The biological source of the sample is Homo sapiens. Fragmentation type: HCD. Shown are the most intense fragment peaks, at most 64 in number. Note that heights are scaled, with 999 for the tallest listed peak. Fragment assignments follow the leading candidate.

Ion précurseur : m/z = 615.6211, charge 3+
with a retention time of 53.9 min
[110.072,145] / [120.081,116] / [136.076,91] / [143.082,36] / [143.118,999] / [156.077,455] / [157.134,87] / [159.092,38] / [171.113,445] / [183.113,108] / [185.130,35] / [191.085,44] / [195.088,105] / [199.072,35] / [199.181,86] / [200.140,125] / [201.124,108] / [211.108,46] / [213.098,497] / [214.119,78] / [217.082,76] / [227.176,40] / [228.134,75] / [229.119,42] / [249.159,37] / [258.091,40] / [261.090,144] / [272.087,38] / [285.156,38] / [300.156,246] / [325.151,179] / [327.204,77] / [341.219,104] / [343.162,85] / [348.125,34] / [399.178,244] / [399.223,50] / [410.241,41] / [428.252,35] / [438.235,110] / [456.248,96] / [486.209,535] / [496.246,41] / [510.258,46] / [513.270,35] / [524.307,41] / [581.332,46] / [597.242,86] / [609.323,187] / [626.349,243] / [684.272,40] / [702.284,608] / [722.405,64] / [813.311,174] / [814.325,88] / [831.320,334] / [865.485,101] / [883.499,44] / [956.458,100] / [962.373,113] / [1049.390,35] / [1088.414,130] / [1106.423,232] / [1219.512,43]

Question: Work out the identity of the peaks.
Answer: 156.077 (y1 +H), 213.098 (y2 +G), 399.178 (y3 +W), 486.209 (y4 +S), 702.284 (y6 +SE), 831.320 (y7 +E), 962.373 (y8 +M), 1049.390 (y9 +S), 1106.423 (y10 +G), 1219.512 (y11 +L), 171.113 (b2 +GI), 300.156 (b3 +E), 399.223 (b4 +V), 513.270 (b5 +N), 626.349 (b6 +L), 883.499 (b9 +LGS), 195.088 (y2-H2O), 597.242 (y5-H2O), 684.272 (y6-H2O), 813.311 (y7-H2O), 1088.414 (y10-H2O), 496.246 (b5-NH3), 609.323 (b6-NH3), 722.405 (b7-NH3), 865.485 (b9-H2O), 143.118 (a2), 199.072 (int ES-H2O), 199.181 (int LL-CO), 200.140 (int NL-CO), 201.124 (int EV-CO), 211.108 (int EV-H2O), 214.119 (int VN), 217.082 (int ES), 227.176 (int LL), 228.134 (int NL), 229.119 (int EV), 261.090 (int ME), 325.151 (int EVN-H2O), 327.204 (int VNL), 341.219 (int NLL), 343.162 (int EVN), 348.125 (int SME), 456.248 (int IEVN), 110.072 (imm(H)), 159.092 (imm(W))

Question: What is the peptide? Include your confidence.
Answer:
#1 GIEVNLLGSMESESWGH	99%

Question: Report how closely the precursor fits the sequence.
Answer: Calc. m/z 615.6210, error +0.2 ppm.

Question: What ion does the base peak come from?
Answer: It is a2 at m/z 143.118: the first 2 residues (GI), charge 1+, minus CO.

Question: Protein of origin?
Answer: KN motif and ankyrin repeat domain-containing protein 4 (KANK4, Q5T7N3), residues 431 to 447.

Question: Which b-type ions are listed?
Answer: b2, b3, b4, b5, b6 and b9.